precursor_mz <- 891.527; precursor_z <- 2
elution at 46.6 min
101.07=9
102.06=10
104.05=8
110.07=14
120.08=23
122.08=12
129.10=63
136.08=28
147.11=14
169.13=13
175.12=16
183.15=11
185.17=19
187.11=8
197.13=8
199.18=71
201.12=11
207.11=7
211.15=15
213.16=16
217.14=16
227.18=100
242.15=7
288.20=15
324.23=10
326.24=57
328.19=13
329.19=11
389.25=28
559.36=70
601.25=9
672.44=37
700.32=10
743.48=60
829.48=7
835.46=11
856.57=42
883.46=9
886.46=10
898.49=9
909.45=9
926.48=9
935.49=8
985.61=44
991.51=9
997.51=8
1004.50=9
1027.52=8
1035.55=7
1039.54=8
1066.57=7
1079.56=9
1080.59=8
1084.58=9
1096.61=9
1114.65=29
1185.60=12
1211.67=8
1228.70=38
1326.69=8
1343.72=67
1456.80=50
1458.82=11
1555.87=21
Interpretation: LIVLDNEEIAIGILTR
Match probability: 98%
Competing matches: none close
Share of listed intensity explained: 64%; Protein match: CBS domain-containing protein (MMP0052, Q6M165); Residues: 267-282; Measured neutral mass: 1781.039 Da
What each peak is:
  227.18 b2
  199.18 a2
  559.36 y5
  1343.72 y12
  743.48 y7
  326.24 b3
  1456.80 y13
  985.61 y9
  856.57 y8
  1228.70 y11
  672.44 y6
  1114.65 y10
  389.25 y3
  1555.87 y14
  185.17 IV-CO internal
  175.12 y1
  213.16 IV internal
  328.19 VLD internal
  102.06 imm E
  926.48 b8
  909.45 b8-NH3
  898.49 a8
  1326.69 y12-NH3
  1211.67 y11-NH3
  242.15 AIG internal

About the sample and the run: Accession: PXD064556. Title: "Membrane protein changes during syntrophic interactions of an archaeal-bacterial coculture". The study covers Nitratidesulfovibrio vulgaris str. Hildenborough and Methanococcus maripaludis S2. Protease: trypsin. Acquired on Orbitrap Exploris 480 with HCD.